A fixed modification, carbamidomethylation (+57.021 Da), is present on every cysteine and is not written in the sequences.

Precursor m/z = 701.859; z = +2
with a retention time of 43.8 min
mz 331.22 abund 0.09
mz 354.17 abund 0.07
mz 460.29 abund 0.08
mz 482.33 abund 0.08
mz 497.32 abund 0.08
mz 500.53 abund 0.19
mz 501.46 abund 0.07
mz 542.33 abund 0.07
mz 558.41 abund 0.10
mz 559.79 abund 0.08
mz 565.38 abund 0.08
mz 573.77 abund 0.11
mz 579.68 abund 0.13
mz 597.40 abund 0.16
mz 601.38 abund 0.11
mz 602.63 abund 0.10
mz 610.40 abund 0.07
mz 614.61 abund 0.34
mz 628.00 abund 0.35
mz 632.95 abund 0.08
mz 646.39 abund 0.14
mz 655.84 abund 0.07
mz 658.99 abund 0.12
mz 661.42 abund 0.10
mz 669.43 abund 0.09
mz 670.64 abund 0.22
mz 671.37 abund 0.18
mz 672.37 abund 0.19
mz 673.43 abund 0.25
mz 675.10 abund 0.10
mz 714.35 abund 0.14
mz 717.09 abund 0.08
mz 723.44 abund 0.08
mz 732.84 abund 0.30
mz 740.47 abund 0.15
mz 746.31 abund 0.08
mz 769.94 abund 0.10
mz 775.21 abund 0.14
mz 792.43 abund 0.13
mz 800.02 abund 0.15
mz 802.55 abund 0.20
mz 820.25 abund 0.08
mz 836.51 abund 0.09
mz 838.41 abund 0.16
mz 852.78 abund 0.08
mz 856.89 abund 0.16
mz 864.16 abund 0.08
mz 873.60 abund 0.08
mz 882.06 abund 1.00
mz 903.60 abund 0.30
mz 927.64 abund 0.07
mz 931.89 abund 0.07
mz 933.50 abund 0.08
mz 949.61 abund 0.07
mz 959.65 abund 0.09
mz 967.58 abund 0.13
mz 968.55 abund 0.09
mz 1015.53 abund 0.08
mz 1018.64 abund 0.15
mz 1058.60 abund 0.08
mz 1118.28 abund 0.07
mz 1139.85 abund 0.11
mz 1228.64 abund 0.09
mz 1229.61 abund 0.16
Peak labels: 802.55 is y7, 903.60 is y8, 1018.64 is y9, 601.38 is b5, 714.35 is b6, 1058.60 is b9, 1228.64 is b11, 482.33 is b4-H2O
ID: (fo)-TVRDTLPSCAVR (0.80) / T(fo)VRDTLPSCAVR (0.05)
The fragments leave the site open.
Source protein: N-acetylmuramoyl-L-alanine amidase (PGLYRP2, Q96PD5)
Organism: Homo sapiens

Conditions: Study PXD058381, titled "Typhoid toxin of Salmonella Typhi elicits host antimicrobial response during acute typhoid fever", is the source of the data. Sample organism: Homo sapiens. Conditions of this sample: material: blood plasma, immunodepleted of 14 abundant proteins. Proteins were proteolysed with trypsin. Acquired on LTQ Orbitrap Elite with CID. Low-resolution MS/MS; allow 0.5 m/z on fragment masses.